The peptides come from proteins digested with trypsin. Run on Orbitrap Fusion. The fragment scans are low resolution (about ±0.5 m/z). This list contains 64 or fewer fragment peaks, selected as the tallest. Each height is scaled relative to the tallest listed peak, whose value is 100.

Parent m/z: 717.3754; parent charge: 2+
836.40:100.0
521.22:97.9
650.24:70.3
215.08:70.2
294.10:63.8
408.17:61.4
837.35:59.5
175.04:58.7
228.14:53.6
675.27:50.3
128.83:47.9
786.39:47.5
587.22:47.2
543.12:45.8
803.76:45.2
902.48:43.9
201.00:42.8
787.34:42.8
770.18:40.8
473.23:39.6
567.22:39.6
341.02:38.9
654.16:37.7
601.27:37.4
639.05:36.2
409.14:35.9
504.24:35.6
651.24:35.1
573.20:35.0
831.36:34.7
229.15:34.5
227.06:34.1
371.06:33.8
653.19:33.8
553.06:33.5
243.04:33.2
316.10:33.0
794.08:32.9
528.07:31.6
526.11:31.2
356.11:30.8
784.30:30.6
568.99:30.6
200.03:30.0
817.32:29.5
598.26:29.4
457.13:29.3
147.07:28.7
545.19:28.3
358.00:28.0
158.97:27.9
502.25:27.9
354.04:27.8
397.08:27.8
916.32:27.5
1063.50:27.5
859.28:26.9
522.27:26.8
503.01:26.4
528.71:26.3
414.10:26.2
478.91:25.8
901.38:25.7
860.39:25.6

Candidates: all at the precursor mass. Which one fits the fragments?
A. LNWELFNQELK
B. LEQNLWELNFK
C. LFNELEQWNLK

Selected: B, LEQNLWELNFK. Matching b and y ions: 6 for A, 11 for B and 5 for C.

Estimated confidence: almost certain, 99%
Labelled peaks: 147.07 is y(1); 294.10 is y(2); 408.17 is y(3); 521.22 is y(4); 650.24 is y(5); 836.40 is y(6); 1063.50 is y(8); 243.04 is b(2); 371.06 is b(3); 598.26 is b(5); 784.30 is b(6); 354.04 is b(3)-17; 215.08 is a(2); 457.13 is a(4); 158.97 is imm W; 522.27 is y(4) isotope; 651.24 is y(5) isotope; 837.35 is y(6) isotope